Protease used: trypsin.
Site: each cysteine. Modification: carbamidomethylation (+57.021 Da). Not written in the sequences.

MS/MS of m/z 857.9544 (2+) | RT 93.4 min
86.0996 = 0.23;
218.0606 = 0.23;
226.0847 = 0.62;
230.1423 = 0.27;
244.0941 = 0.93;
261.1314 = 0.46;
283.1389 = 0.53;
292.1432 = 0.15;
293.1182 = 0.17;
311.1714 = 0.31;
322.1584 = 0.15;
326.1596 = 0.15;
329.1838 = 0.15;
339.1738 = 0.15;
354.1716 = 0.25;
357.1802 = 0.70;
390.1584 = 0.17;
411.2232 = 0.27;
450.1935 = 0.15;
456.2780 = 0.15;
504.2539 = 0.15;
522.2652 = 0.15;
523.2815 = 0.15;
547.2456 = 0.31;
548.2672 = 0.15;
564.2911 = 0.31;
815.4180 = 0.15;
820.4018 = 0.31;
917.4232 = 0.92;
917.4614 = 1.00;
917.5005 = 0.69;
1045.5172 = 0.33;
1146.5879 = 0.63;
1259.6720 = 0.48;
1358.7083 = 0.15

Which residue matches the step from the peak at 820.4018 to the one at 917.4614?
With a residue mass of 97.0528, proline (P) matches the gap of 97.0596.

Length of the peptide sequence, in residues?
15 amino acid residues.

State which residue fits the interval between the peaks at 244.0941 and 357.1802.
The match is leucine or isoleucine (L/I): gap 113.0861, residue mass 113.0841.

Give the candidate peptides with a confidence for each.
ENIVLTKPANAPYER (high)

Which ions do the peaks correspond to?
86.0996,immonium L/I
226.0847,b(2)-H2O
244.0941,b(2)
293.1182,int. YE
329.1838,a(3)
339.1738,b(3)-H2O
357.1802,b(3)
450.1935,y(3)-NH3
523.2815,y(9) 2+
547.2456,y(4)-NH3
564.2911,y(4)
820.4018,y(7)
917.4614,y(8)
1146.5879,y(10)
1259.6720,y(11)

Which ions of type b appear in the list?
b2 and b3.